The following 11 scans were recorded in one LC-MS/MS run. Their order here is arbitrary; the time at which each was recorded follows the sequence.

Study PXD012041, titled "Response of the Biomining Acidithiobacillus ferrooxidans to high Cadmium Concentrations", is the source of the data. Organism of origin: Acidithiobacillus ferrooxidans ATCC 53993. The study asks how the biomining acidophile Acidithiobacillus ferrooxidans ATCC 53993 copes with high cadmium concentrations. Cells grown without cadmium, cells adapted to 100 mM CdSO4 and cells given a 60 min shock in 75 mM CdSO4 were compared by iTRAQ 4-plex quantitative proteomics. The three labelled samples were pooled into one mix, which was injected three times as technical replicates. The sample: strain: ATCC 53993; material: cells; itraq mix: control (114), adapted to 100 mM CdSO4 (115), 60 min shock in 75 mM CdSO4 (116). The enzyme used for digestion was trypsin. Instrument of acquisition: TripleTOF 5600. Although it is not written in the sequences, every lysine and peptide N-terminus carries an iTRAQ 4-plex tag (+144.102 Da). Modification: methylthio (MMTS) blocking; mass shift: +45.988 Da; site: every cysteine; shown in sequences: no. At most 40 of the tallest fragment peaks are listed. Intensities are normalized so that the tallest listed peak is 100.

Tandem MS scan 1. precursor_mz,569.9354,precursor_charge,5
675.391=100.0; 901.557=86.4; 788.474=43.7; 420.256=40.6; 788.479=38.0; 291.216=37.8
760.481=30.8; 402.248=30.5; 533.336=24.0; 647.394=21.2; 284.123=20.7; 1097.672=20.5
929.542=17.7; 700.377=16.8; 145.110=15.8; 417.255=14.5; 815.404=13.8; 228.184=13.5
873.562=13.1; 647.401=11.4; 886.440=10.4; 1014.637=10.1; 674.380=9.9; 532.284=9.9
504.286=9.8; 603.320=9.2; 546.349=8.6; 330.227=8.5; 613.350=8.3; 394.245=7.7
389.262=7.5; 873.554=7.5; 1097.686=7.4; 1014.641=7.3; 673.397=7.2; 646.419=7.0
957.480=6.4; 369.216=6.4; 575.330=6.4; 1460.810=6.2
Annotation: 291.216 y1 +K, 420.256 y2 +E, 533.336 y3 +I, 646.419 y4 +I, 929.542 y7 +PAD, 673.397 y10++ +SGK, 1460.810 y11 +D, 546.349 b2 +EK, 675.391 b3 +E, 788.474 b4 +I, 901.557 b5 +L, 1014.641 b6 +I, 402.248 y2-H2O, 1097.686 b7-H2O, 647.394 a3, 760.481 a4, 873.562 a5, 284.123 int. PAD, 330.227 int. GK, 417.255 int. SGK, 532.284 int. DSGK, 145.110 tag ion
Proposed peptides:
1. EKEILITQAADSGKPADIIEK, 99%
Eluted at 94.7 min

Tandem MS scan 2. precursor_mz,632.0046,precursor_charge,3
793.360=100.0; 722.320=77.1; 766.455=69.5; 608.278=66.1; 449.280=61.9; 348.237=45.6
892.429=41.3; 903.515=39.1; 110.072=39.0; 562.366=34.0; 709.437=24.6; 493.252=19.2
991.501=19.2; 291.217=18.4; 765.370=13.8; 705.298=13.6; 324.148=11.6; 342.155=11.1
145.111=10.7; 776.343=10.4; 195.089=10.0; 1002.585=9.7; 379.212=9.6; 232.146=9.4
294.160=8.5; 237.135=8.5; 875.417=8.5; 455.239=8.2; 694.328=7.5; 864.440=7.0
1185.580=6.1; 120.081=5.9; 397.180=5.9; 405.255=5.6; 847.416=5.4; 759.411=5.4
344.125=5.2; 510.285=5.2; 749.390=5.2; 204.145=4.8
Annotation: 291.217 y1 +K, 348.237 y2 +G, 449.280 y3 +T, 562.366 y4 +L, 709.437 y5 +F, 766.455 y6 +G, 903.515 y7 +H, 1002.585 y8 +V, 379.212 b2 +SF, 493.252 b3 +N, 608.278 b4 +D, 722.320 b5 +N, 793.360 b6 +A, 892.429 b7 +V, 991.501 b8 +V, 1185.580 b10 +HG, 749.390 y13-H2O++, 705.298 b5-NH3, 776.343 b6-NH3, 875.417 b7-NH3, 765.370 b13-NH3++, 204.145 a1, 694.328 a5, 195.089 int. HG, 237.135 int. VH, 342.155 int. HGF, 455.239 int. HGFL, 110.072 immonium H, 120.081 immonium F
Proposed peptides:
1. SFNDNAVVHGFLTGK, 99%
Eluted at 96.6 min

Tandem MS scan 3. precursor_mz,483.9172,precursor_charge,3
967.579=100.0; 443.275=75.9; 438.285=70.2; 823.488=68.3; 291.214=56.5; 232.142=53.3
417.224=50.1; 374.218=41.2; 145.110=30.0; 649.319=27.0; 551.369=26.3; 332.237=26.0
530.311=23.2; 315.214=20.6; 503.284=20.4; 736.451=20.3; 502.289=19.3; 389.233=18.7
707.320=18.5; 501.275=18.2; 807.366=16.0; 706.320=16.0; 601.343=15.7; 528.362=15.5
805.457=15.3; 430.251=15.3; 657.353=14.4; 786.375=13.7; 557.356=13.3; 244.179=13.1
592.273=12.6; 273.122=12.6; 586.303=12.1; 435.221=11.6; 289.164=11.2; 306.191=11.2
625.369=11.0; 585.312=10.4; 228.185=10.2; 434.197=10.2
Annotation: 232.142 y2 +GR, 434.197 y4 +SD, 592.273 y6 +GT, 706.320 y8 +GG, 807.366 y9 +T, 244.179 b1 +V, 315.214 b2 +A, 443.275 b3 +Q, 273.122 int. TGGG, 145.110 tag ion
Proposed peptides:
1. VAQLSTGGGTSDGR, 99%
Eluted at 37.0 min

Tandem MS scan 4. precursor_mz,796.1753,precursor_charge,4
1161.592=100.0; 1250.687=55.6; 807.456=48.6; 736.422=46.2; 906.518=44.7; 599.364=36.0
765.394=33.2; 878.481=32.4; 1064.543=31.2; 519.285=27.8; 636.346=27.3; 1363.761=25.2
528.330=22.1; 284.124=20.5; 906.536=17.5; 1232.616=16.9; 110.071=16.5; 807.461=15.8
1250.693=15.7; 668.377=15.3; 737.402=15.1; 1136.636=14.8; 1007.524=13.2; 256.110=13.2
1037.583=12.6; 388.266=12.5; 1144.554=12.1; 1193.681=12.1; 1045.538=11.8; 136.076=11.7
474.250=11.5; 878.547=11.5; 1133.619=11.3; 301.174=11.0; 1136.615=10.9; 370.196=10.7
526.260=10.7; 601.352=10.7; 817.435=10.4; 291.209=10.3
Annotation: 636.346 y5, 765.394 y6 +E, 878.481 y7 +I, 1007.524 y8 +E, 1064.543 y9 +G, 1161.592 y10 +P, 1232.616 y11 +A, 528.330 b5, 599.364 b6 +A, 736.422 b7 +H, 807.461 b8 +A, 906.536 b9 +V, 1037.583 b10 +M, 519.285 b10++, 1136.636 b11 +V, 1193.681 b12 +G, 1250.687 b13 +G, 1363.761 b14 +L, 1144.554 y10-NH3, 284.124 int. PGE, 110.071 immonium H, 136.076 immonium Y
Proposed peptides:
1. ALAAGAHAVMVGGLLAGTDEAPGEIELYQGR, 99%
Eluted at 141.3 min

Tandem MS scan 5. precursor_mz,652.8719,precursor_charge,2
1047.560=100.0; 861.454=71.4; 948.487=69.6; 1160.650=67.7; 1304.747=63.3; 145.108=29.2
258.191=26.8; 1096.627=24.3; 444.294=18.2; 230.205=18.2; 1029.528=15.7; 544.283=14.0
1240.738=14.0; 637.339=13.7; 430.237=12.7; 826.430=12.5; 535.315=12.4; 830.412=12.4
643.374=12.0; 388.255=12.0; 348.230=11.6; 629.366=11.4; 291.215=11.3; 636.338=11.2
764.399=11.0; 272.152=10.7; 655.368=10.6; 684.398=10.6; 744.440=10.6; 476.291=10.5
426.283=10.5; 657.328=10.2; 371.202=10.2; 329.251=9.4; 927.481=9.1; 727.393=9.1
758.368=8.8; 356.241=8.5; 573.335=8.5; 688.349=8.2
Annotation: 636.338 y6, 764.399 y7 +Q, 861.454 y8 +P, 948.487 y9 +S, 1047.560 y10 +V, 258.191 b1 +I, 444.294 b3 +VS, 371.202 y4-NH3, 1029.528 y10-H2O, 426.283 b3-H2O, 1304.747 p, 145.108 tag ion
Proposed peptides:
1. IVSPQTFGGVR, 99%
Eluted at 78.6 min

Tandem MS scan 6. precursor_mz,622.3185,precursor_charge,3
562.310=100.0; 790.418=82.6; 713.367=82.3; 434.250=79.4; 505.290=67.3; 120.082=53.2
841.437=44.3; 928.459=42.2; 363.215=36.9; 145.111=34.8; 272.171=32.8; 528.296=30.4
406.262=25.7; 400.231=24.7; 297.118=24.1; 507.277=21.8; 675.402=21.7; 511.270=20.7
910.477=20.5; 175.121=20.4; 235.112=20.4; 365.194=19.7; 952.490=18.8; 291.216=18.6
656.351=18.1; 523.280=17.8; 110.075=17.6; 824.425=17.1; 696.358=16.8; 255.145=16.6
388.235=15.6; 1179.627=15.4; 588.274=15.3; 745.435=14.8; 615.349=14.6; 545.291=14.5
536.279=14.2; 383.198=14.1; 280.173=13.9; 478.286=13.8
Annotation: 175.121 y1 +R, 272.171 y2 +P, 400.231 y3 +Q, 528.296 y4 +Q, 656.351 y5 +Q, 713.367 y6 +G, 841.437 y7 +Q, 928.459 y8 +S, 363.215 b2 +FA, 434.250 b3 +A, 505.290 b4 +A, 562.310 b5 +G, 675.402 b6 +L, 790.418 b7 +D, 255.145 y2-NH3, 383.198 y3-NH3, 511.270 y4-NH3, 406.262 a3, 120.082 immonium F, 145.111 tag ion
Proposed peptides:
1. FAAAGLDFSQGQQQPR, 99%
Eluted at 86.1 min

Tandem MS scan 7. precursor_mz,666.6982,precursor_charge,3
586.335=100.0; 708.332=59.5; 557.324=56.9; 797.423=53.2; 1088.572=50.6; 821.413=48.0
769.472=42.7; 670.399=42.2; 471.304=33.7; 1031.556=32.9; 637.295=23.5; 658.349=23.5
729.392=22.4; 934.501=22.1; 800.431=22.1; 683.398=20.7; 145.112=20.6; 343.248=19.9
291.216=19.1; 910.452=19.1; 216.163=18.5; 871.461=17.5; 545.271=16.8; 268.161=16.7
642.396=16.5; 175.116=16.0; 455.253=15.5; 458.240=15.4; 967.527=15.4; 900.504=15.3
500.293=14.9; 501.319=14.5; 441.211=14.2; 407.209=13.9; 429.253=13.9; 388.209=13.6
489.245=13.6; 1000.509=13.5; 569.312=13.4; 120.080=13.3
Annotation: 175.116 y1 +R, 407.209 y3 +MT, 637.295 y5 +TE, 708.332 y6 +A, 821.413 y7 +I, 934.501 y8 +L, 1031.556 y9 +P, 1088.572 y10 +G, 658.349 y12++ +NI, 343.248 b2 +VV, 471.304 b3 +Q, 586.335 b4 +D, 683.398 b5 +P, 797.423 b6 +N, 967.527 b8 +IG, 569.312 b4-NH3
Proposed peptides:
1. VVQDPNIGPLIATEMTR, 99%
Eluted at 122.9 min

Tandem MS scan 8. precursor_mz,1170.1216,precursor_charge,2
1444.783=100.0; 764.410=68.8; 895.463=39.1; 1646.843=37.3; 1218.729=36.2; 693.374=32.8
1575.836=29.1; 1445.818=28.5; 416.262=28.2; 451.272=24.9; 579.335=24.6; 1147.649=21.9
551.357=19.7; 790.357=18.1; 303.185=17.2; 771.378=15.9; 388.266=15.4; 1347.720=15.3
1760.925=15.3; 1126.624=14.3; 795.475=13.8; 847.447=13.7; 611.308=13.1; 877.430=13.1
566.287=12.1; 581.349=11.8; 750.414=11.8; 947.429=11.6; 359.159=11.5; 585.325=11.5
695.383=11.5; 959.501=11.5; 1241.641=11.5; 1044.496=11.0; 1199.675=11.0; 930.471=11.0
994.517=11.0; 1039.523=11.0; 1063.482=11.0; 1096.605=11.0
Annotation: 451.272 y3 +YLR, 566.287 y4 +D, 750.414 y6 +LA, 1147.649 y10, 1347.720 y12 +EA, 1444.783 y13 +P, 1575.836 y14 +M, 1646.843 y15 +A, 1760.925 y16 +N, 303.185 b2 +AS, 416.262 b3 +I, 579.335 b4 +Y, 693.374 b5 +N, 764.410 b6 +A, 895.463 b7 +M, 877.430 b7-H2O, 388.266 a3
Proposed peptides:
1. ASIYNAMPEAGVQILADYLR, 99%
Eluted at 178.7 min

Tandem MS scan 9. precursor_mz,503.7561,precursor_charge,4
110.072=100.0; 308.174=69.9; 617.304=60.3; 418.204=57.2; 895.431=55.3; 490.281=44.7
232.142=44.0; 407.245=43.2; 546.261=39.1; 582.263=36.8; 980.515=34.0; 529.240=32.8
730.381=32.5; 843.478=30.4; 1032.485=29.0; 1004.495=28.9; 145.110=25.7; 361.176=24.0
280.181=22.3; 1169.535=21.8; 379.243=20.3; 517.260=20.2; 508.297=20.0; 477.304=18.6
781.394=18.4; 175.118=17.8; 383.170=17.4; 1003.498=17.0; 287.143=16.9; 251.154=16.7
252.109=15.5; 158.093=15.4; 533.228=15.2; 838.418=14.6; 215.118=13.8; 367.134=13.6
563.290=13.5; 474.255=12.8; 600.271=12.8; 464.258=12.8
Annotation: 175.118 y1 +R, 232.142 y2 +G, 418.204 y4 +GE, 546.261 y5 +Q, 617.304 y6 +A, 730.381 y7 +I, 843.478 y8 +L, 980.515 y9 +H, 308.174 b1 +Y, 407.245 b2 +V, 508.297 b3 +T, 781.394 b6 +TGD, 838.418 b7 +G, 895.431 b8 +G, 1032.485 b9 +H, 1169.535 b10 +H, 158.093 y1-NH3, 529.240 y5-NH3, 600.271 y6-NH3, 490.281 b3-H2O, 280.181 a1, 379.243 a2, 1004.495 a9, 252.109 int. GGH, 110.072 immonium H, 145.110 tag ion
Proposed peptides:
1. YVTTGDGGHHLIAQGEGR, 99%
Eluted at 48.9 min

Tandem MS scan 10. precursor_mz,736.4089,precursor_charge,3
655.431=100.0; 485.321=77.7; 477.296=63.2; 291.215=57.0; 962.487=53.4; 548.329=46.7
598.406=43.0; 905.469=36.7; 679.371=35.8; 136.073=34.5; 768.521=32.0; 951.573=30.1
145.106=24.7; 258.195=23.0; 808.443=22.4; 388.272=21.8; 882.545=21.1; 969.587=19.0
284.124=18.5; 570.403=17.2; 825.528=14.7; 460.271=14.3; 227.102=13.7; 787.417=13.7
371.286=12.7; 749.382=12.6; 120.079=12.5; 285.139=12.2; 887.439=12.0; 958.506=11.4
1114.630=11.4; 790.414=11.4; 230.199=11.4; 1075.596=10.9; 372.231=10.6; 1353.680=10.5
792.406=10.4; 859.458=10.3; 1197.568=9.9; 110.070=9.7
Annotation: 291.215 y1 +K, 477.296 y2 +W, 548.329 y3 +A, 679.371 y4 +M, 905.469 y6 +PE, 962.487 y7 +G, 258.195 b1 +I, 485.321 b3 +IN, 598.406 b4 +I, 655.431 b5 +G, 768.521 b6 +I, 825.528 b7 +G, 882.545 b8 +G, 969.587 b9 +S, 460.271 y2-NH3, 790.414 y5-H2O, 951.573 b9-H2O, 1114.630 b10-H2O, 230.199 a1, 227.102 int. PE, 284.124 int. GPE, 136.073 immonium Y
Proposed peptides:
1. IINIGIGGSYLGPEMAWK, 99%
Eluted at 156.4 min

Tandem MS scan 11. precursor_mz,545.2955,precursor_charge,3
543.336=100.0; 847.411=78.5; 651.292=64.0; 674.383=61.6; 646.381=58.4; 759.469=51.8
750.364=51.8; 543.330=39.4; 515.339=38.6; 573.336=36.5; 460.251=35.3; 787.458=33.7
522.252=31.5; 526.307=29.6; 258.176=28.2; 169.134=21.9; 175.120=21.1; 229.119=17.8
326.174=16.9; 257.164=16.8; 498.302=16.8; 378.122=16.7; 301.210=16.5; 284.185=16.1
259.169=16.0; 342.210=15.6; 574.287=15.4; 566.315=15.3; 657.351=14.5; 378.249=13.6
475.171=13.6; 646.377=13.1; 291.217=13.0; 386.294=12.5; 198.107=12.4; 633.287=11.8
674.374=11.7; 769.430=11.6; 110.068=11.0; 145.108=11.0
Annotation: 175.120 y1 +R, 522.252 y4 +CVV, 651.292 y5 +E, 750.364 y6 +V, 847.411 y7 +P, 301.210 b1 +R, 543.336 b3 +LE, 674.374 b4 +M, 787.458 b5 +I, 257.164 y2-NH3, 633.287 y5-H2O, 526.307 b3-NH3, 657.351 b4-NH3, 386.294 a2, 515.339 a3, 646.381 a4, 759.469 a5, 229.119 int. VE, 475.171 int. PVEC, 145.108 tag ion
Proposed peptides:
1. RLEMIPVECVVR, 99%
Eluted at 121.2 min